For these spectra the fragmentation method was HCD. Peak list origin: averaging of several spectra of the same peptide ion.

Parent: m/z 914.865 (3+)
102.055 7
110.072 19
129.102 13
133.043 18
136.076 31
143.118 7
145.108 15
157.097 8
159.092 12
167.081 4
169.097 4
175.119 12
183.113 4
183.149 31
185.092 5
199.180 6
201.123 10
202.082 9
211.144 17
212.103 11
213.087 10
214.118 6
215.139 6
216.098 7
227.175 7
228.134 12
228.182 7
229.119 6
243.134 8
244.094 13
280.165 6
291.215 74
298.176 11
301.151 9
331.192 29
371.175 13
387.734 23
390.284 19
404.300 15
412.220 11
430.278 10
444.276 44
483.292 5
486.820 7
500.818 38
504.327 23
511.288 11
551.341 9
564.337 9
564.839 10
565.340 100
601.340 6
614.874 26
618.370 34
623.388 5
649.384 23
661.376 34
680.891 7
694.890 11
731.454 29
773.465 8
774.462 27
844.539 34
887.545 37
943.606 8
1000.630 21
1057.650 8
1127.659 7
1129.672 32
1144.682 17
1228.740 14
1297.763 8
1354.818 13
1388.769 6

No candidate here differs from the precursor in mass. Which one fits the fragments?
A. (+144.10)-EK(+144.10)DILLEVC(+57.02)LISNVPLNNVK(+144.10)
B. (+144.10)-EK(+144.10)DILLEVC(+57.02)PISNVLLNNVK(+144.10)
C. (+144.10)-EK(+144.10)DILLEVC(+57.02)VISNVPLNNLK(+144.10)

Option: B; peptide: (+144.10)-EK(+144.10)DILLEVC(+57.02)PISNVLLNNVK(+144.10).

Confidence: near certain, 99%
Identified fragments: b7(2+) 565.340, y1 291.215, b5(2+) 444.276, b6(2+) 500.818, b5 887.545, y4 618.370, y6 844.539, b3 661.376, b7 1129.672, PI-28 internal 183.149, b3(2+) 331.192, y5 731.454, b4 774.462, b8(2+) 614.874, b4(2+) 387.734, y3 504.327, b6 1000.630, y2 390.284, immonium C(cam) 133.043, y9 1144.682, PI internal 211.144, intact tag 145.108, b8 1228.740, C(+57.02)PI internal 371.175, y11 1354.818, LN internal 228.134, b9(2+) 694.890, PISN internal 412.220, PISNV internal 511.288, PIS internal 298.176, y9-17(2+) 13C 564.839, IS internal 201.123, SNV internal 301.151, y9-17(2+) 564.337, SN internal 202.082, LE internal 243.134, y7 943.606, y8 1057.650, immonium E 102.055, IL internal 227.175, y9-17 1127.659, IL-28 internal 199.180, y4-17 601.340, LE-28 internal 215.139, DI internal 229.119, b9 1388.769, NV internal 214.118, PIS-18 internal 280.165, IS-18 internal 183.113